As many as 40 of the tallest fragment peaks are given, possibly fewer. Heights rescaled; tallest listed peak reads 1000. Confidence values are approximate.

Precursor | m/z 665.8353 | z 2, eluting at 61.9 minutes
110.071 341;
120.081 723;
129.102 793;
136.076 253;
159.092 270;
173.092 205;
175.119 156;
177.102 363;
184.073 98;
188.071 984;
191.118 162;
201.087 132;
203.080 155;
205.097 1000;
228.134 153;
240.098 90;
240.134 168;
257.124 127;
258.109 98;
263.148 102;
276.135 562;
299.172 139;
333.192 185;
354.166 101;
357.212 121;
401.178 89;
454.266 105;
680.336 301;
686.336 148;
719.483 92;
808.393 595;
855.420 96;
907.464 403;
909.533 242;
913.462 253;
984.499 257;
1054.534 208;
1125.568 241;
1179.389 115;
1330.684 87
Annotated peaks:
205.097: y(1)
276.135: y(2)
357.212: b(3)
686.336: b(6)
913.462: b(9)
984.499: b(10)
240.134: b(2)-H2O
228.134: int. LGG
257.124: int. GGAA
299.172: int. LGGA
159.092: imm. W
Possible sequences:
* KEVDDVLGGAAAW (confident, 99%)
Modified residues: none | Monoisotopic mass: 1329.6565 Da | Precursor mass error: -0.3 ppm | Bonds covered: 6 of 12 | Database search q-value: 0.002 | Species: Homo sapiens | Observed mass: 1329.656 Da

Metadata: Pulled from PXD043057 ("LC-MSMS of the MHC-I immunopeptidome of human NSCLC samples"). The biological source of the sample is Homo sapiens. Recorded for this sample: material: lung tumor tissue; clinical group: non-small cell lung carcinoma; extract: MHC class I immunoprecipitation (W6/32), eluted peptides. The peptides under study were measured in the absence of a protease digestion step. The data come from orbitrap.